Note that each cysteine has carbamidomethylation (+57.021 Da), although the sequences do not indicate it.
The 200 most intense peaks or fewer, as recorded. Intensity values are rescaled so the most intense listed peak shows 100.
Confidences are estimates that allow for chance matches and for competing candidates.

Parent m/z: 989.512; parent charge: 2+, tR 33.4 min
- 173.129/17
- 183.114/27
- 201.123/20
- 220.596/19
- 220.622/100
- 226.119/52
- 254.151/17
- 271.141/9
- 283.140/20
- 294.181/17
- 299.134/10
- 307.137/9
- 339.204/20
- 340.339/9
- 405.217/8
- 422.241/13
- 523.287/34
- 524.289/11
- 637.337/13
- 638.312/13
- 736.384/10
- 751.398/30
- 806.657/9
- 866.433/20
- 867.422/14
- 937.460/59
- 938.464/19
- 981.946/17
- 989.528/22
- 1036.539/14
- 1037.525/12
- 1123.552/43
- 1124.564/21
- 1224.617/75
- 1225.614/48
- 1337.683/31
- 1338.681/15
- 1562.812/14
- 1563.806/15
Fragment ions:
  294.181 y2
  422.241 y3
  523.287 y4
  638.312 y5
  751.398 y6
  866.433 y7
  937.460 y8
  1036.539 y9
  1123.552 y10
  1224.617 y11
  1337.683 y12
  1562.812 y14
  201.123 b2
  405.217 y3-NH3
  183.114 b2-H2O
  254.151 b3-H2O
  736.384 b8-H2O
  173.129 a2
  226.119 internal-PQ
  283.140 internal-GPQ
  339.204 internal-PQL
  524.289 y4 isotope
  938.464 y8 isotope
  1124.564 y10 isotope
  1225.614 y11 isotope
  1338.681 y12 isotope
  1563.806 y14 isotope
Best hit: VTASGPQLTSVADLDTQFK (confident)
Mods: none
Chemical formula: C86H140N22O31
Monoisotopic mass: 1977.0055 Da
Share of listed intensity explained: 74%
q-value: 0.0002
Order taken from the database: V1-T2, A3-G5, P6-Q7, F18-K19

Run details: Sample origin: Toxoplasma gondii RH. Sample details: strain: RH TIR1; material: tachyzoites grown in human foreskin fibroblasts; genotype: parental (RHTIR1); treatment: no auxin (IAA); time: 48 h post-infection; extract: anti-HA immunoprecipitate. The enzyme used for digestion was trypsin. The measurements used Q Exactive HF as the mass spectrometer and HCD for fragmentation.